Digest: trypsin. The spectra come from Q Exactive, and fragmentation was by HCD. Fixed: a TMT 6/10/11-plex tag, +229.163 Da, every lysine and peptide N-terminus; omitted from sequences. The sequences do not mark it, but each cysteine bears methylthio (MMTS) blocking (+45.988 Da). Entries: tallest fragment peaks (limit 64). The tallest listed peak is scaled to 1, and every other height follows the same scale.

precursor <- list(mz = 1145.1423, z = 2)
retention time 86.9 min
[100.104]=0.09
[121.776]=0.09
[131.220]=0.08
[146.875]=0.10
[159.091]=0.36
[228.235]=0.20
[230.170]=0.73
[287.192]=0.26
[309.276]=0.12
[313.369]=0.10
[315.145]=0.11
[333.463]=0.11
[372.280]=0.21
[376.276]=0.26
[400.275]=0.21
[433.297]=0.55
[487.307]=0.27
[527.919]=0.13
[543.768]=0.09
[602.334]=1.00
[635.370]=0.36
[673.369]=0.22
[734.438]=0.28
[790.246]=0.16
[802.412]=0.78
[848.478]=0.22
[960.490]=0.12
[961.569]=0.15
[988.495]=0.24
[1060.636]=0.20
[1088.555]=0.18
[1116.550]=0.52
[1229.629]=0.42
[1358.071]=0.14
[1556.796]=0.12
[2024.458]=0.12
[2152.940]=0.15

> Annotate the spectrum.
376.28	y1 +K
433.30	y2 +G
635.37	y3 +W[+15.9949]
734.44	y4 +V
848.48	y5 +N
961.57	y6 +L
1060.64	y7 +V
287.19	b1 +G
400.28	b2 +L
487.31	b3 +S
602.33	b4 +D
673.37	b5 +A
802.41	b6 +E
988.50	b7 +W
1116.55	b8 +Q
1229.63	b9 +L
372.28	a2
1088.56	a8
315.15	internal WQ
159.09	imm(W)
230.17	whole tag

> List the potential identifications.
  GLSDAEWQLVLNVW[+15.9949]GK (confidence 90%)

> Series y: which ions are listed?
y1, y2, y3, y4, y5, y6 and y7.

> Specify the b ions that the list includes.
b1, b2, b3, b4, b5, b6, b7, b8 and b9.

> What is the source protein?
Myoglobin (MB, P02170), residues 2 to 17.

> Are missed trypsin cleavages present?
There are none.